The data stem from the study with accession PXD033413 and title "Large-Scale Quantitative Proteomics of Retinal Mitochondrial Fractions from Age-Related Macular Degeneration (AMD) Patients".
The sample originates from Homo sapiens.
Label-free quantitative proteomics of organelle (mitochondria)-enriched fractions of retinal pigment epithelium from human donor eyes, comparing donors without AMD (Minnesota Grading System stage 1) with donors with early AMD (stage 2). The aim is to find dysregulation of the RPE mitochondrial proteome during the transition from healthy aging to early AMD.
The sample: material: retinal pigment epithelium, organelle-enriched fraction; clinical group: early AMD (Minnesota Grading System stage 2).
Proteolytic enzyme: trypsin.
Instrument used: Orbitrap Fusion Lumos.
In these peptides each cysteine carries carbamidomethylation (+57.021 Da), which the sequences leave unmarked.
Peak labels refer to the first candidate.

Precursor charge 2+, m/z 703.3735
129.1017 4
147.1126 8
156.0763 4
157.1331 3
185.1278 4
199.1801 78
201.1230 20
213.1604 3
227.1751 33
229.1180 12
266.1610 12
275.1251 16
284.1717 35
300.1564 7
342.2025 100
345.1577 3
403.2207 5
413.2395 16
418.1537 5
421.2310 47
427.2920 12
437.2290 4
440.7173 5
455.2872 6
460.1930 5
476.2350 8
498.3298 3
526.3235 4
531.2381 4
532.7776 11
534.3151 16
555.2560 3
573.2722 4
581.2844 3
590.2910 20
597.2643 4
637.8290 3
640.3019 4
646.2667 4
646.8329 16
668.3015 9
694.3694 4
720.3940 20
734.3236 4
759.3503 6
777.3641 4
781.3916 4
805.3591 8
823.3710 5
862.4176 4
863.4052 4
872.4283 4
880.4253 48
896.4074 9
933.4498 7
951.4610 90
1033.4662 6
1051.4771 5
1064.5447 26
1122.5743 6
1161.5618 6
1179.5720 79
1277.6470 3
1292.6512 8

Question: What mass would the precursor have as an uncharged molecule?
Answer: 1404.732 Da, found by subtracting 1.00728 from the m/z and multiplying the difference by 2.

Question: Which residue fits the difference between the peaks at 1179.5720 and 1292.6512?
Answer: That is a gap of 113.0792, so it matches leucine or isoleucine (L/I) (residue mass 113.0841).

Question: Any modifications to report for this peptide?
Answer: The answer is no.

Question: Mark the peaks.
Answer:
m/z 129.1017: y1-H2O
m/z 147.1126: y1
m/z 157.1331: int(IA-CO)
m/z 185.1278: int(IA)
m/z 199.1801: a2
m/z 201.1230: int(LD-CO)
m/z 227.1751: b2
m/z 229.1180: int(LD)
m/z 266.1610: y2-H2O
m/z 275.1251: int(HH)
m/z 284.1717: y2
m/z 300.1564: int(DIA)
m/z 342.2025: b3
m/z 345.1577: int(IAC)
m/z 403.2207: y3-H2O
m/z 413.2395: int(LDIA)
m/z 418.1537: int(ACW)
m/z 421.2310: y3
m/z 427.2920: a4
m/z 437.2290: int(WIH)
m/z 440.7173: y6++
m/z 455.2872: b4
m/z 476.2350: y7++
m/z 498.3298: a5
m/z 526.3235: b5
m/z 531.2381: int(IACW)
m/z 532.7776: y8++
m/z 534.3151: y4
m/z 581.2844: y9-H2O++
m/z 590.2910: y9++
m/z 597.2643: int(CWIH)
m/z 637.8290: y10-H2O++
m/z 646.8329: y10++
m/z 694.3694: precursor-H2O++
m/z 720.3940: y5
m/z 863.4052: y6-NH3
m/z 872.4283: b7
m/z 880.4253: y6
m/z 951.4610: y7
m/z 1064.5447: y8
m/z 1122.5743: b9
m/z 1161.5618: y9-H2O
m/z 1179.5720: y9
m/z 1292.6512: y10

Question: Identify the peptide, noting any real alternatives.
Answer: {"LLDIACWIHHK": "99%"}

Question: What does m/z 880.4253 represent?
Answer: The peak at m/z 880.4253 is the ion y6, which here means the last 6 residues (CWIHHK), charge 1+.

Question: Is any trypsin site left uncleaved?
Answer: Count: 0.

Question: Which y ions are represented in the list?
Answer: y1, y2, y3, y4, y5, y6, y7, y8, y9 and y10.